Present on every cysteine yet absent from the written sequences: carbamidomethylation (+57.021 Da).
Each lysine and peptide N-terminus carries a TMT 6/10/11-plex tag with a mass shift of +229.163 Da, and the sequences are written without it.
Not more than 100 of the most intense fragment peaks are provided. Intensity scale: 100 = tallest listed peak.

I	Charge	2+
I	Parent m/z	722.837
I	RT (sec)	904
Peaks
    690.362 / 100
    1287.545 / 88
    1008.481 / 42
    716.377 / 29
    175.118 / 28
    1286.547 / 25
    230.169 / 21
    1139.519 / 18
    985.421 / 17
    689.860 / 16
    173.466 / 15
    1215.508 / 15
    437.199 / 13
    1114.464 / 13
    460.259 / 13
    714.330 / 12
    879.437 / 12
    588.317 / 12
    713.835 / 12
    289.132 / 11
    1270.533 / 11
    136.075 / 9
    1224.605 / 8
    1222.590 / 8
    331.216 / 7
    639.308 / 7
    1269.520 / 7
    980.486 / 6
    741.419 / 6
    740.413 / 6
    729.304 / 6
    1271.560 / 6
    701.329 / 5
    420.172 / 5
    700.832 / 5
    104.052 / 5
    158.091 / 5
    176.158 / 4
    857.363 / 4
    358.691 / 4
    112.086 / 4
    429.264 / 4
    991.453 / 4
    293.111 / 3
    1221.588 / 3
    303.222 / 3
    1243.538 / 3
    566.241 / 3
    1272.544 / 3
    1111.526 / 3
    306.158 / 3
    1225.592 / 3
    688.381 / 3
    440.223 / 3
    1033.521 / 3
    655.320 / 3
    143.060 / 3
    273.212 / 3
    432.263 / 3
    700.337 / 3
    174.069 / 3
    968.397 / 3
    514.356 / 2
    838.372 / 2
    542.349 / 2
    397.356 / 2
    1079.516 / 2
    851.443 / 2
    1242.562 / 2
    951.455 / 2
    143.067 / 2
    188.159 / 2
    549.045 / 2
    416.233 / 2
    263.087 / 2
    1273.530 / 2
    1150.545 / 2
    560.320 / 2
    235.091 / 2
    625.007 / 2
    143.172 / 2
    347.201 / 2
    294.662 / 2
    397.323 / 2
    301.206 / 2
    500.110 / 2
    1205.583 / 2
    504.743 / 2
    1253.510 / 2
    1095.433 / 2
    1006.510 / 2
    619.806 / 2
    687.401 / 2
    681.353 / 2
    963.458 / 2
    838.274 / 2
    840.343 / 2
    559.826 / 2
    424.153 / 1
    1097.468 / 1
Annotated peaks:
175.118  y1
306.158  y2
437.199  y3
566.241  y4
729.304  y5
857.363  y6
985.421  y7
1114.464  y8
331.216  b1
460.259  b2
588.317  b3
716.377  b4
879.437  b5
1008.481  b6
1139.519  b7
158.091  y1-NH3
289.132  y2-NH3
420.172  y3-NH3
840.343  y6-NH3
968.397  y7-NH3
991.453  b6-NH3
303.222  a1
432.263  a2
560.320  a3
688.381  a4
851.443  a5
980.486  a6
1111.526  a7
713.835  prec-H2O++
714.330  prec-NH3++
424.153  int(YEM)
104.052  immonium M
112.086  immonium R-NH3
136.075  immonium Y
230.169  tag ion
Call: TEQQYEMMR
Probability correct: 99%
Explained intensity: 43%
Protein match: Glucanase (CTHT_0045780, G0S9G3)
Protein's organism: Chaetomium thermophilum
Order not shown by the fragments: none

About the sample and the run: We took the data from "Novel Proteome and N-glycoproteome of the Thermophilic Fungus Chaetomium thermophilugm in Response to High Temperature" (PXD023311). Sample source (organism): Thermochaetoides thermophila. Experimental condition: strain: CGMCC 3.17990; material: mycelium; medium: CCM medium; time: 3 days growth; temperature: 30, 50 and 55 °C mixed in one TMT set; fraction: 7. Proteins were subjected to digestion with trypsin. Peptides were fragmented with HCD and the spectra were recorded on Q Exactive Plus.